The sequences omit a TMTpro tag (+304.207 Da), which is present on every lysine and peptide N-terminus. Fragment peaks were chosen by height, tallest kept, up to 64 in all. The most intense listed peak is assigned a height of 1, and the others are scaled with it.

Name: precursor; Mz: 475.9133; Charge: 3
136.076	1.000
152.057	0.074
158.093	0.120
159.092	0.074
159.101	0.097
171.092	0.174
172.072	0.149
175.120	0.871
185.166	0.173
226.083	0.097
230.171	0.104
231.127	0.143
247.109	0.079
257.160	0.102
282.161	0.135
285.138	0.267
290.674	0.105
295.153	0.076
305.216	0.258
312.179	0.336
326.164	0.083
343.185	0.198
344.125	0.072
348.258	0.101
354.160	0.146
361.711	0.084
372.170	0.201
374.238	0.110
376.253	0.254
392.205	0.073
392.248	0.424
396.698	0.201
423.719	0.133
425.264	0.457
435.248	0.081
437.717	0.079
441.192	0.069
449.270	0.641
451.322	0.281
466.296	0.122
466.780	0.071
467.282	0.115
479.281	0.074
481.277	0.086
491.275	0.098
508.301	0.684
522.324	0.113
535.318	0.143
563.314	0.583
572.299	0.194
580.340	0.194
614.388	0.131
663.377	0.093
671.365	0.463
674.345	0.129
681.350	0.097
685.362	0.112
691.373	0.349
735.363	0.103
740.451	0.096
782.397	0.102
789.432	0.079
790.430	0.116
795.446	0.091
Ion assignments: 175.120 [y(1)], 312.179 [y(2)], 425.264 [y(3)], 572.299 [y(4)], 735.363 [y(5)], 392.248 [b(1)], 449.270 [b(2)], 563.314 [b(3)], 691.373 [b(4)], 158.093 [y(1)-17], 295.153 [y(2)-17], 508.301 [y(4)-64], 671.365 [y(5)-64], 674.345 [b(4)-17], 535.318 [a(3)], 663.377 [a(4)], 172.072 [internal GN], 136.076 [imm(Y)], 305.216 [tag ion]
Likeliest peptide: SGNQYM[+15.9949]LHR
Confidence in the match: near certain
Close rivals: none found
Theoretical neutral mass: 1424.7155 Da | Bond coverage: 8 of 8 | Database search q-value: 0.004 | Species: Mus musculus

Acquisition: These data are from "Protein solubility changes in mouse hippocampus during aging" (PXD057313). Origin (species): Mus musculus. The sample: run type: fraction series; material: hippocampus; fraction: 40. Digested with trypsin. Which instrument and fragmentation? Orbitrap Exploris 480 and HCD.